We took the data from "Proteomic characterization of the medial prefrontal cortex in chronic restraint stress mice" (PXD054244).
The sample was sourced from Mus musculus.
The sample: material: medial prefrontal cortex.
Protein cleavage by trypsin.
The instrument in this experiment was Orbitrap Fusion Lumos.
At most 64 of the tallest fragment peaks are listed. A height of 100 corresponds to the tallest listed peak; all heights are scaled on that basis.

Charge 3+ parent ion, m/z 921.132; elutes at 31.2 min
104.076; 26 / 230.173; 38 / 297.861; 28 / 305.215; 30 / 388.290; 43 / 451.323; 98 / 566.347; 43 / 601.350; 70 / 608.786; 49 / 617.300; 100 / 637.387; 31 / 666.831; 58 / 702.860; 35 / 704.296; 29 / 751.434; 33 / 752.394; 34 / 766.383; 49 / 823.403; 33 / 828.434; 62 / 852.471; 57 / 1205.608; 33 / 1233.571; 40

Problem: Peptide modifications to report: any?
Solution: Yes, it is modified: a TMTpro tag on the N-terminus and a TMTpro tag on K18.

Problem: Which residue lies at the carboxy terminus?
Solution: K (lysine).

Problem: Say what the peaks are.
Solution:
451.323 y1
566.347 y2
637.387 y3
751.434 y4
852.471 y5
828.434 b4
1233.571 b7
617.300 b7 2+
666.831 b8 2+
766.383 b10 2+
823.403 b11 2+
608.786 b7-NH3 2+
305.215 intact tag

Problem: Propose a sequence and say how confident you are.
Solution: (+304.21)-RHDDFEEVAQNTYTNADK(+304.21) (0.99)

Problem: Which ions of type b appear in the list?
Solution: b4, b7, b8, b10 and b11.

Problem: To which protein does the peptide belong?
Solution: Kalirin (Kalrn, A2CG49), residues 561 to 578.

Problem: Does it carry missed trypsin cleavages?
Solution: No cut occurred after R1, so the count is 1.

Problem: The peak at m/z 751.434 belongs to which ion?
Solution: m/z: 751.434 | Ion: y4 | Description: the last 4 residues (NADK), charge 1+